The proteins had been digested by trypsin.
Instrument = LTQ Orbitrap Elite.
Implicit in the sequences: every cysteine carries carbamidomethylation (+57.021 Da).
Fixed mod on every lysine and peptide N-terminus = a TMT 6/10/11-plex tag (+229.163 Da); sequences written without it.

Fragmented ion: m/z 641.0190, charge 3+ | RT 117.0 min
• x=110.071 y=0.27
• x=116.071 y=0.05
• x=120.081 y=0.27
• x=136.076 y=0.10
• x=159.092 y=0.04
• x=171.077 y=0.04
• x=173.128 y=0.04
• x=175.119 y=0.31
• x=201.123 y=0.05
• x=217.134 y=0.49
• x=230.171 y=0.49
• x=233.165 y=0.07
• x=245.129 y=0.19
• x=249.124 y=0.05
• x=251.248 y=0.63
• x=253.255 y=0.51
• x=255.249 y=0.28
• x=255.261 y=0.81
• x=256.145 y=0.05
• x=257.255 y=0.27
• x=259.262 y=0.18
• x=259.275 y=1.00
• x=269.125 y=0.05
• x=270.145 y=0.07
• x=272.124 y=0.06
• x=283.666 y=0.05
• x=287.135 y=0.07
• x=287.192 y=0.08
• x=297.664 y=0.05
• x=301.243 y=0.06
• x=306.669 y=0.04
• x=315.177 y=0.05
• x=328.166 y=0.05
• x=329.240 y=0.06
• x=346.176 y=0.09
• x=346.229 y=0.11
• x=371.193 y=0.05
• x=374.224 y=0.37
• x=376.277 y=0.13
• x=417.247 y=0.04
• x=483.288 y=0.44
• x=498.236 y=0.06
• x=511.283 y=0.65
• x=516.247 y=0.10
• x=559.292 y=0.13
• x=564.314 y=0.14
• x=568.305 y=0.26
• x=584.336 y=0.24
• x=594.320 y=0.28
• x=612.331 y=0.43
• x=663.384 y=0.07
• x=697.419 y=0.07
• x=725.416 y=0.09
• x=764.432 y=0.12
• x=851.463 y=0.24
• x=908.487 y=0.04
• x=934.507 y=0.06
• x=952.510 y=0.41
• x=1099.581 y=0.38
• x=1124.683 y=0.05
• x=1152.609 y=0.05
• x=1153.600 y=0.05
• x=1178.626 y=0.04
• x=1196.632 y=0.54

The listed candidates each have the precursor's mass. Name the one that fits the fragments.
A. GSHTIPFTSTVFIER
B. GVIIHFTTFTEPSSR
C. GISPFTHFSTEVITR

GSHTIPFTSTVFIER, choice A. Number of matched b and y ions: 16 for A, 2 for B and 3 for C.

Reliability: 0.99
What each peak is:
y1 175.12
y3 417.25
y4 564.31
y5 663.38
y6 764.43
y7 851.46
y8 952.51
y9 1099.58
y10 1196.63
b1 287.19
b2 374.22
b3 511.28
b3++ 256.15
b4 612.33
b4++ 306.67
b5 725.42
y2-NH3 287.14
y8-H2O 934.51
y10-H2O 1178.63
b4-H2O 594.32
b4-H2O++ 297.66
a2 346.23
a3 483.29
a4 584.34
a5 697.42
internal-TV-CO 173.13
internal-TV 201.12
internal-PF-CO 217.13
internal-PF 245.13
internal-FT 249.12
internal-PFT-H2O 328.17
internal-PFT 346.18
imm. H 110.07
imm. F 120.08
cleaved tag 230.17